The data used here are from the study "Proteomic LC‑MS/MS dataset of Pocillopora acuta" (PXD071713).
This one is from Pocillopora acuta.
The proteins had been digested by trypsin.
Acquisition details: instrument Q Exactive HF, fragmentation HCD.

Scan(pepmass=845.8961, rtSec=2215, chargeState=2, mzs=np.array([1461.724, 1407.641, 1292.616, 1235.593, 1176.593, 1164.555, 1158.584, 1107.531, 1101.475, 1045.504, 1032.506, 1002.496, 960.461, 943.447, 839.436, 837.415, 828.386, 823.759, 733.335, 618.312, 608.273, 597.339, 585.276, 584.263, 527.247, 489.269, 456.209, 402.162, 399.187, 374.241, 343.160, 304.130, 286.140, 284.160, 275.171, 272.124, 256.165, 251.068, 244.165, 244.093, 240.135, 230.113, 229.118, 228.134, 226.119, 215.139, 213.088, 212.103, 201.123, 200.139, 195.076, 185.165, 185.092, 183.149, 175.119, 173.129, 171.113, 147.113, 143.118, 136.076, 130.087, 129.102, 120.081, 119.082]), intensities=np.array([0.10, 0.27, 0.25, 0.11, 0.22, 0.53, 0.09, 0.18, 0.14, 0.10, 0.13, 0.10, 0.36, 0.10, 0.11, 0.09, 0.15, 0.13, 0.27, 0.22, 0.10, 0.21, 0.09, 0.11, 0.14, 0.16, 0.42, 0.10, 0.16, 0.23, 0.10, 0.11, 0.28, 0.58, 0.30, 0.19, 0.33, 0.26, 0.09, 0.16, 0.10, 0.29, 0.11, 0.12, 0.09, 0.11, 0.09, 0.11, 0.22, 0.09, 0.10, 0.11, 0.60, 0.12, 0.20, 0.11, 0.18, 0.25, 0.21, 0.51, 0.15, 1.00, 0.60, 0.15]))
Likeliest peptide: [+42.0106]-AAVDGAGFNLDEDVGAK
ID confidence: 99%
Close rivals: none close
Mods: acetylation on the N-terminus | Elemental formula: C72H111N19O28 | Calculated monoisotopic mass: 1689.7846 Da | Intensity explained: 67% | Cleavages seen: 13 of 16 | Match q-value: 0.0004 | Source protein: Splicing factor U2AF subunit (PMEA_00018294, A0AAU9X7I7) | Residues: 2-18
Fragment matches: 120.081 is immonium F, 129.102 is y1-H2O, 130.087 is y1-NH3, 143.118 is int. AV-CO, 147.113 is y1, 171.113 is int. AV, 185.092 is b2, 200.139 is y2-H2O, 201.123 is y2-NH3, 228.134 is int. NL, 229.118 is int. LD, 244.093 is int. DGA, 256.165 is a3, 272.124 is int. VDG, 275.171 is y3, 284.160 is b3, 286.140 is int. AVD, 343.160 is int. NLD, 374.241 is y4, 399.187 is b4, 456.209 is b5, 489.269 is y5, 527.247 is b6, 584.263 is b7, 618.312 is y6, 733.335 is y7, 943.447 is y9-NH3, 960.461 is y9, 1107.531 is y10, 1164.555 is y11, 1235.593 is y12, 1292.616 is y13, 1407.641 is y14